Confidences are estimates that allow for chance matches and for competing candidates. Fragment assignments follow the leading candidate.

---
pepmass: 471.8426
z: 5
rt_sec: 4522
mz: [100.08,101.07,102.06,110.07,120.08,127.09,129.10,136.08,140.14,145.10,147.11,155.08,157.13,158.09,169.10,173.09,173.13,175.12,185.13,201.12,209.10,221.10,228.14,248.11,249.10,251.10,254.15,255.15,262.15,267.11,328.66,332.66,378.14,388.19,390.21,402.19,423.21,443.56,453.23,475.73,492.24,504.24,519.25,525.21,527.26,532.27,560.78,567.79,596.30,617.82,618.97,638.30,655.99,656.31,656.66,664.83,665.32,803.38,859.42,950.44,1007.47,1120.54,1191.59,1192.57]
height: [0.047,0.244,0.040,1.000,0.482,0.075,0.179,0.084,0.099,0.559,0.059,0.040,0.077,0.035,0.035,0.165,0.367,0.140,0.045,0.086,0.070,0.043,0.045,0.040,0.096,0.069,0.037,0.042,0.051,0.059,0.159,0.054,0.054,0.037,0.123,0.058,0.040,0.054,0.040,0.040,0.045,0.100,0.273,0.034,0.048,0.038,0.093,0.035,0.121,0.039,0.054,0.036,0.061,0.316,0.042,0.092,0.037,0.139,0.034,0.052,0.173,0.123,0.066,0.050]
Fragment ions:
ion	m/z
imm H	110.07
a2	145.10
imm F	120.08
internal TV-CO	173.13
y5	656.31
y4	519.25
imm Q	101.07
y8	1007.47
b2	173.09
y5++	328.66
y1	175.12
y6	803.38
y3	390.21
y9	1120.54
y10++	596.30
y8++	504.24
internal HE-H2O	249.10
y9++	560.78
y11++	664.83
internal TV	201.12
internal AL-CO	157.13
internal HA	209.10
y10	1191.59
b17+++	655.99
internal HE	267.11
y6++	402.19
y15+++	618.97
y11+++	443.56
y7	950.44
y2	262.15
internal HEFL	527.26
internal VQ	228.14
internal AL	185.13
imm E	102.06
y7++	475.73
b2-H2O	155.08
y5-H2O	638.30
y1-NH3	158.09
y14++	859.42
ID: TATVQHEFLHALGFFHEQSR - very likely, 90%
Elemental formula: C107H155N31O30
Precursor mass error: +8.9 ppm
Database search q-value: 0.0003
Residues whose order the peaks leave open: T1-A2, T3-Q5, E7-L9

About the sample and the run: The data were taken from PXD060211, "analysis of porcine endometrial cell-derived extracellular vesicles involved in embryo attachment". Source species: Sus scrofa domesticus. Sample details: strain: primary endometrial cells; material: extracellular vesicles from cell culture medium; medium: DMEM without fetal bovine serum. The protein sample was treated with trypsin for digestion. Analysis was carried out on Q Exactive.